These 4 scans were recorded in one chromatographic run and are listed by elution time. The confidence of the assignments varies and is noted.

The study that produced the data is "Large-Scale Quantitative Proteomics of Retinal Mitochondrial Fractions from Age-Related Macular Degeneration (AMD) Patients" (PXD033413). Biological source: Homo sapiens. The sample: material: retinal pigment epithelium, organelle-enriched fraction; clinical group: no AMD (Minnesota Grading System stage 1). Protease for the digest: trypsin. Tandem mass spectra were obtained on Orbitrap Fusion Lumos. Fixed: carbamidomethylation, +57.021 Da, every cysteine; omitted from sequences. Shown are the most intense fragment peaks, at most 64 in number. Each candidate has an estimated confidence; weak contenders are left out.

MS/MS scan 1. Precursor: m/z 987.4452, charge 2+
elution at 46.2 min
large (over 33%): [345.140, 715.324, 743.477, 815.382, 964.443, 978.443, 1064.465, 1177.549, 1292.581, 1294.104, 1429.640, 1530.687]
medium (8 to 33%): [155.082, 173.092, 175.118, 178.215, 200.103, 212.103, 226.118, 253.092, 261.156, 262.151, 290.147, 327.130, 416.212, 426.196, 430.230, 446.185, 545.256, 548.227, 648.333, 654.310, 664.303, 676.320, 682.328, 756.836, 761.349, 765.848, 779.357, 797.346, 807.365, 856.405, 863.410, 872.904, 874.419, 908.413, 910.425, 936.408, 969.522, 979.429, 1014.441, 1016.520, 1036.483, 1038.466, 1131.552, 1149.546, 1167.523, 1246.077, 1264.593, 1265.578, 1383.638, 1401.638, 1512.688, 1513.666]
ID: GTADVTHDLQEMKEES(fo)R (0.85)
Modifications: formylation on S16
Formula: C79H128N24O33S
Order not fixed by the main ion series: G1-T2
Assigned peaks: 155.082 (TA-H2O internal), 173.092 (TA internal), 175.118 (y1), 212.103 (b3-H2O), 253.092 (HD internal), 290.147 (y2), 327.130 (b4-H2O), 345.140 (b4), 426.196 (b5-H2O), 545.256 (b6), 548.227 (y4), 664.303 (b7-H2O), 676.320 (y5), 715.324 (y11++), 756.836 (y12-H2O++), 765.848 (y12++), 797.346 (b8), 807.365 (y6), 815.382 (y13++), 872.904 (y14++), 908.413 (y15++), 910.425 (b9), 936.408 (y7), 978.443 (parent-H2O++), 1064.465 (y8), 1167.523 (b11), 1177.549 (y9), 1292.581 (y10), 1429.640 (y11), 1512.688 (y12-H2O), 1513.666 (y12-NH3), 1530.687 (y12)

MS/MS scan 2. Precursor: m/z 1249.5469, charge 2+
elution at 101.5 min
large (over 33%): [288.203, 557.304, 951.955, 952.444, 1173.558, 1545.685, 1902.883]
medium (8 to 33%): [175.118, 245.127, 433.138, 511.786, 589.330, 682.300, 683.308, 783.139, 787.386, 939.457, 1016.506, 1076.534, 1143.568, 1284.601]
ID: DGMEYPFIGEGEPHVD(-h2o)GEPGDLR (0.35)
Assigned peaks: 175.118 (y1), 245.127 (PF internal), 288.203 (y2), 433.138 (b4), 557.304 (y5), 939.457 (y9), 951.955 (y18++), 1173.558 (y11), 1284.601 (y12-H2O), 1545.685 (y15), 1902.883 (y18)

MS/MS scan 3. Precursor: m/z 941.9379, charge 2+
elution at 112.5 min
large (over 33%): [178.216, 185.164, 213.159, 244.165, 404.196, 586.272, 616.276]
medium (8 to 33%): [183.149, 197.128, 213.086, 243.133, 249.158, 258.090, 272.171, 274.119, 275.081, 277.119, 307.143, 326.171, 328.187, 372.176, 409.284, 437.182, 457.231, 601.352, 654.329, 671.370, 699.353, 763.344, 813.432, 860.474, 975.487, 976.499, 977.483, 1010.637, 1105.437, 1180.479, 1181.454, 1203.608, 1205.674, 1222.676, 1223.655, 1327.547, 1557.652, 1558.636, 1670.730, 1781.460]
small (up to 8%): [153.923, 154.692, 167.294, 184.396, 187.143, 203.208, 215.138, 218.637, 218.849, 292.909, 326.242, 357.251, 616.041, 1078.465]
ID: IVITEFGT(fo)CAFPDPCK (0.85)
Modifications: formylation on T8
Formula: C84H127N19O26S2
Order not fixed by the main ion series: I1-V2, T4-E5, G7-A10, P12-D13, C15-K16
Assigned peaks: 185.164 (a2), 187.143 (IT-CO internal), 197.128 (IT-H2O internal), 213.086 (PD internal), 213.159 (b2), 215.138 (IT internal), 258.090 (PC internal), 277.119 (EF internal), 307.143 (y2), 326.242 (b3), 404.196 (y3), 409.284 (b4-H2O), 616.276 (y5), 763.344 (y6), 1105.437 (y9-H2O), 1180.479 (y10), 1327.547 (y11), 1557.652 (y13), 1670.730 (y14)

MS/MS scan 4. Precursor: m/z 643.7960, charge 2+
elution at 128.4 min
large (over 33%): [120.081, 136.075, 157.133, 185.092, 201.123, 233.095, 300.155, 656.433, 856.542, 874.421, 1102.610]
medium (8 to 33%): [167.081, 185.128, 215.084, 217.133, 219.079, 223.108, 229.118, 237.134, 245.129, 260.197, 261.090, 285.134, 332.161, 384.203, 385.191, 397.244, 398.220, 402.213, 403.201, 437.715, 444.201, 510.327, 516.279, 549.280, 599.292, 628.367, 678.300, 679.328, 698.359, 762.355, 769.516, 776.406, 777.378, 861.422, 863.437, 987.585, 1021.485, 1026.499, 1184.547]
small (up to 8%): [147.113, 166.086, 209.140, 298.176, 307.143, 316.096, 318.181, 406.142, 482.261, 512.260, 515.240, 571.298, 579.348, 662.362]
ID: EMYSNIFHVF (0.98)
Modifications: none
Formula: C61H83N13O16S
Peptide ends: one end was not made by the enzyme
Order not fixed by the main ion series: E1-M2, H8-V9
Assigned peaks: 120.081 (immonium F), 136.075 (immonium Y), 166.086 (y1), 233.095 (a2), 261.090 (b2), 384.203 (y3-H2O), 398.220 (IFH internal), 402.213 (y3), 406.142 (b3-H2O), 512.260 (NIFH internal), 549.280 (y4), 662.362 (y5), 776.406 (y6), 863.437 (y7), 1026.499 (y8)